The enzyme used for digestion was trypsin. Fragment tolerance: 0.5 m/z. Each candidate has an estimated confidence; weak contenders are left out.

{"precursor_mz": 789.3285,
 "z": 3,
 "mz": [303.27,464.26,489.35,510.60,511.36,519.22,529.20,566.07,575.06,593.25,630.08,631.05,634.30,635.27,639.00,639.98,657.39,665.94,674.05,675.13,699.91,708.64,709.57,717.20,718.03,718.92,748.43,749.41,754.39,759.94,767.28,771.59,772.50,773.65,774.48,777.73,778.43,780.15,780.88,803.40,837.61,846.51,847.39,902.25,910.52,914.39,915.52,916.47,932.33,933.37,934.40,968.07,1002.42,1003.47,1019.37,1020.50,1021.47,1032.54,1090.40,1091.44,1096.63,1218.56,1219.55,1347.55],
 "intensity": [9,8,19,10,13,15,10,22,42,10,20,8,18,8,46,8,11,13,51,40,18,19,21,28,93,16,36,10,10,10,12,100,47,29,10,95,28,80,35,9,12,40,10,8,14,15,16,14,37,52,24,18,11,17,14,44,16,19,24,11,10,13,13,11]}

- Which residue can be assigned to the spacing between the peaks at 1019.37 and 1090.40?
  The residue mass of alanine (A) is 71.04, which matches the gap of 71.03.

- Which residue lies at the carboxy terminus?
  Arginine, symbol R.

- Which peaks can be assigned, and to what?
  y2+ 303.27 | y4+ 519.22 | b5-H2O+ 529.20 | y10++ 575.06 | y5+ 634.30 | y5+ isotope 635.27 | y11++ 639.00 | b12++ or y12++ 674.05 | b13++ 717.20 | y13++ 718.03 | y6+ 748.43 | y6+ isotope 749.41 | b7+ 803.40 | y15++ 846.51 | y16++ 910.52 | b8-H2O+ 914.39 | b8+ 932.33 | y8+ 933.37 | y8+ isotope 934.40 | y17++ or b18++ 968.07 | y9-H2O+ or b9-NH3+ 1002.42 | b9+ 1019.37 | y9+ 1020.50 | y9+ isotope 1021.47 | b19++ 1032.54 | b10+ 1090.40 | b10+ isotope 1091.44 | b20++ 1096.63 | b11+ 1218.56 | b11+ isotope 1219.55 | y12+ 1347.55

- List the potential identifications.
  ESSQDQQESAQQSGQNDSEQR
Estimated confidence: confident, 99%
Runners-up: none found

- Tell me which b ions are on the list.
  b7, b8, b9, b10, b11, b13, b19 and b20.

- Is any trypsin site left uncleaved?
  Count: 0.

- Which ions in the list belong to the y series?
  y2, y4, y5, y6, y8, y9, y10, y11, y12, y13, y15 and y16.

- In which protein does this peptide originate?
  Mitochondria-eating protein C-terminal domain-containing protein (CGI_10002917, K1QK25), residues 248 to 268.